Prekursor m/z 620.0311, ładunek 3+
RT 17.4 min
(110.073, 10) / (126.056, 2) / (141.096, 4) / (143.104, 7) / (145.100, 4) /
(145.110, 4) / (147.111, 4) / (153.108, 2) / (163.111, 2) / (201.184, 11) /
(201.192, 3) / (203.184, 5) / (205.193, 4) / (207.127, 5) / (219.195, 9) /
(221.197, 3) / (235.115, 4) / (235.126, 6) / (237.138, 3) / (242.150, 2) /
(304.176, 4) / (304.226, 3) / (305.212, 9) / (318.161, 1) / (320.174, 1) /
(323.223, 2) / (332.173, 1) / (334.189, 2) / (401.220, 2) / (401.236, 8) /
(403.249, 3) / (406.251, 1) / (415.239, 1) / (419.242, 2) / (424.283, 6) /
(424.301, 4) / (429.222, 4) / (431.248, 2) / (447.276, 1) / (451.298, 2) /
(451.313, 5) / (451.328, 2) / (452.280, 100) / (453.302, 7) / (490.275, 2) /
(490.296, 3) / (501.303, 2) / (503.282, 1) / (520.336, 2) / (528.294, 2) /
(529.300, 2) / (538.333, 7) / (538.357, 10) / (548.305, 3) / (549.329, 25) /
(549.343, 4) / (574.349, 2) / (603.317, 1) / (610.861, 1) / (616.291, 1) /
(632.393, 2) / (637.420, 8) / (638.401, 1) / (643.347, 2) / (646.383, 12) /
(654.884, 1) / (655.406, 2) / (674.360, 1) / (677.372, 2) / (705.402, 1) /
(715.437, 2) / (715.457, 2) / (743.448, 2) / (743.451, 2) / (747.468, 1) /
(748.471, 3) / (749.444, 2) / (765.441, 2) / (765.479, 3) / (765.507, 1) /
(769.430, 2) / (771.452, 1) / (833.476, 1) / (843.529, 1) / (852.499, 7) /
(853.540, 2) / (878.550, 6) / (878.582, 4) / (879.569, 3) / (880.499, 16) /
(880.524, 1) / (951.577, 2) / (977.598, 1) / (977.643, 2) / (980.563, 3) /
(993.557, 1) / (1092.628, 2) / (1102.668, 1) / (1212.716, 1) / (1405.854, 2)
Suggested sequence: (itraq8)-FPPPHVIQVSK(itraq8) isolated at M+1 - 90%
Elemental formula: C74[13C]14H141N21[15N]2O20
Theoretical neutral mass: 1856.1134 Da
Residues whose order the peaks leave open: none
Peak annotations: 451.313 is y1; 538.357 is y2; 637.420 is y3; 765.479 is y4; 878.550 is y5; 977.643 is y6; 1405.854 is y10; 452.280 is b1; 549.329 is b2; 646.383 is b3; 743.448 is b4; 880.499 is b5; 490.296 is b6(2+); 610.861 is b8(2+); 520.336 is y2-H2O; 747.468 is y4-H2O; 424.283 is a1; 852.499 is a5; 242.150 is int. IQ; 332.173 is int. PPH; 334.189 is int. PHV; 429.222 is int. PPPH; 447.276 is int. PHVI; 528.294 is int. PPPHV; 110.073 is imm. H; 305.212 is intact tag; 529.300 is int. PPPHV isotope; 748.471 is y4-H2O isotope

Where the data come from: Sample origin: Arachis hypogaea. Sample conditions: run type: fraction series; material: shell; extract: high-pH reversed-phase peptide fraction; itraq channels: mixed treatment conditions. Protein cleavage by trypsin. Data acquired on TripleTOF 5600.